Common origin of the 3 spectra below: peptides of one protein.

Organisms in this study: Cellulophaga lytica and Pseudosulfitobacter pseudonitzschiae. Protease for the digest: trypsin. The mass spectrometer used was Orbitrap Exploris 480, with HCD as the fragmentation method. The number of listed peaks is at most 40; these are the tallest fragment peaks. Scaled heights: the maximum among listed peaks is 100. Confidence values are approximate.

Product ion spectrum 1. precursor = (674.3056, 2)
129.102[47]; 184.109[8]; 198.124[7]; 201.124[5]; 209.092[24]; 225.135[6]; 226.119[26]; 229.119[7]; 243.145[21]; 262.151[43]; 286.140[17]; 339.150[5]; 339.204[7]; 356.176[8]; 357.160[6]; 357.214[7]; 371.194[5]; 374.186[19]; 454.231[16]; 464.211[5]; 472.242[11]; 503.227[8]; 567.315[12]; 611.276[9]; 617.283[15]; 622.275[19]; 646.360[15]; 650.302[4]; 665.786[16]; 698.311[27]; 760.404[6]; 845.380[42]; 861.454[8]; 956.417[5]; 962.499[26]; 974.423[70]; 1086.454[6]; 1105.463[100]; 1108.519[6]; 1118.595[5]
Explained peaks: 262.151 -> y2+ +SR, 464.211 -> y4+ +SD, 611.276 -> y5+ +F, 698.311 -> y6+ +S, 845.380 -> y7+ +F, 974.423 -> y8+ +E, 1105.463 -> y9+ +M, 617.283 -> y10++ +K, 243.145 -> b2+ +NK, 374.186 -> b3+ +M, 503.227 -> b4+ +E, 650.302 -> b5+ +F, 1086.454 -> b9+, 956.417 -> y8-H2O+, 225.135 -> b2-H2O+, 226.119 -> b2-NH3+, 356.176 -> b3-H2O+, 357.160 -> b3-NH3+, 665.786 -> precursor-NH3++
Proposed sequence: NKMEFSFSDSR
Match confidence: 0.99

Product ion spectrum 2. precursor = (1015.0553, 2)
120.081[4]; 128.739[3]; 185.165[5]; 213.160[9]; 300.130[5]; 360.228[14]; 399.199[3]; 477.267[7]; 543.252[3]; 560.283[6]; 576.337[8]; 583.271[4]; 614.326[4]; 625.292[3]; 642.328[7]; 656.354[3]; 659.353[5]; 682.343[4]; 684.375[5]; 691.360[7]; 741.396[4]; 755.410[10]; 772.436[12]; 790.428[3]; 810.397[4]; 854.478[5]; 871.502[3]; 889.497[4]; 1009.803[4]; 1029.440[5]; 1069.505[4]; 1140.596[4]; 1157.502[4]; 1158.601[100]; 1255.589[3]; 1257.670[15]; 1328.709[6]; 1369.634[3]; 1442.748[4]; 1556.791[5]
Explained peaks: 477.267 -> y4+, 576.337 -> y5+ +V, 691.360 -> y6+ +D, 790.428 -> y7+ +V, 889.497 -> y8+ +V, 1158.601 -> y11+ +PGD, 1257.670 -> y12+ +V, 1328.709 -> y13+ +A, 1442.748 -> y14+ +N, 1556.791 -> y15+ +N, 213.160 -> b2+ +VI, 360.228 -> b3+ +F, 772.436 -> b7+, 871.502 -> b8+ +V, 1140.596 -> b11+ +PGD, 684.375 -> b6-NH3+, 755.410 -> b7-NH3+, 854.478 -> b8-NH3+, 185.165 -> a2+, 300.130 -> int. NNA, 399.199 -> int. NNAV, 583.271 -> int. PGDVVD, 120.081 -> Imm-F
Proposed sequence: VIFLNNAVPGDVVDVQTTK
Match confidence: 0.99

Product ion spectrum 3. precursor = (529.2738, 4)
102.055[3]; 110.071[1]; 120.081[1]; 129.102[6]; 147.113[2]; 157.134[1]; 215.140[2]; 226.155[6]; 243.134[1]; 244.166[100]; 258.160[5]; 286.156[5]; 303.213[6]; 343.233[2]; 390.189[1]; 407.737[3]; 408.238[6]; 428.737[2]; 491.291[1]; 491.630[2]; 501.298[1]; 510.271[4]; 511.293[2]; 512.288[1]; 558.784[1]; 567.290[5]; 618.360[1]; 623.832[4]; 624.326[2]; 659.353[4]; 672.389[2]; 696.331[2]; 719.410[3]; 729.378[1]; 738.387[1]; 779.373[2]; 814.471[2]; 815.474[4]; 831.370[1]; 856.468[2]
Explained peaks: 303.213 -> y2+ +KR, 618.360 -> y5+ +LSD, 719.410 -> y6+ +T, 856.468 -> y7+ +H, 428.737 -> y7++, 286.156 -> y7+++, 567.290 -> y9++ +NY, 623.832 -> y10++ +I, 659.353 -> y11++ +A, 738.387 -> y13++ +GT, 510.271 -> b4+, 696.331 -> b6+ +EG, 558.784 -> y9-NH3++, 729.378 -> y13-H2O++, 779.373 -> b7-H2O+, 390.189 -> b7-H2O++, 102.055 -> Imm-E, 110.071 -> Imm-H, 120.081 -> Imm-F
Proposed sequence: KAYFEGTAINYHTLSDKR
Match confidence: 0.99

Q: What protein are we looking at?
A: RNA methyltransferase, TrmA family (Celly_0231, F0RH28, Cellulophaga lytica).

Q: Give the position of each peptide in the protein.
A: VIFLNNAVPGDVVDVQTTK (33-51), KAYFEGTAINYHTLSDKR (54-71), NKMEFSFSDSR (132-142).

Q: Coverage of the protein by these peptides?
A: Residue count: 48 covered of 470 total (10%).